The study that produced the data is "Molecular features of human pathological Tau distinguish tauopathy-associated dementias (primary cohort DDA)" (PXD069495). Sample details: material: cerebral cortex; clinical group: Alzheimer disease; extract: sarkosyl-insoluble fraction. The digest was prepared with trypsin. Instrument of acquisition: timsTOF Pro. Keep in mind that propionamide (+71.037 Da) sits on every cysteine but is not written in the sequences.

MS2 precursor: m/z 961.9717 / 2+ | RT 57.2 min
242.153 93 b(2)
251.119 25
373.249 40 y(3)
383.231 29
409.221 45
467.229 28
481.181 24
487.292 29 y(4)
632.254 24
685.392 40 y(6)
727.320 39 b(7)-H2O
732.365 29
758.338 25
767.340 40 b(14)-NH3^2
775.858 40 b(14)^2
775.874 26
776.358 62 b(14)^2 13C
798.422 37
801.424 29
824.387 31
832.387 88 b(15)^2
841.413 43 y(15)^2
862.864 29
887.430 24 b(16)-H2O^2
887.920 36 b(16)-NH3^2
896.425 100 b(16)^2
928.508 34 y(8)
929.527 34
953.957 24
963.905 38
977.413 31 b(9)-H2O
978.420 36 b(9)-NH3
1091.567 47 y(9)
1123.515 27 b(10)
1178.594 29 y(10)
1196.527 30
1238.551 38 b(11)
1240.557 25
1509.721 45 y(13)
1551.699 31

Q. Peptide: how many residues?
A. The peptide has 17 residues.

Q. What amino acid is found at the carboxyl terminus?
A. Leucine or isoleucine, i.e. L/I.

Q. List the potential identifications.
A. LQTASDESYKDPTNIQL
Confidence: confident

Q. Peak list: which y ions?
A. y3, y4, y6, y8, y9, y10, y13 and y15.

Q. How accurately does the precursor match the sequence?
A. The error is +1.0 ppm relative to the theoretical m/z of 961.9707.

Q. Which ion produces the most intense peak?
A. It is b(16)^2 at m/z 896.425: the first 16 residues (LQTASDESYKDPTNIQ), charge 2+.

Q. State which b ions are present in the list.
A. b2, b10, b11, b14, b15 and b16.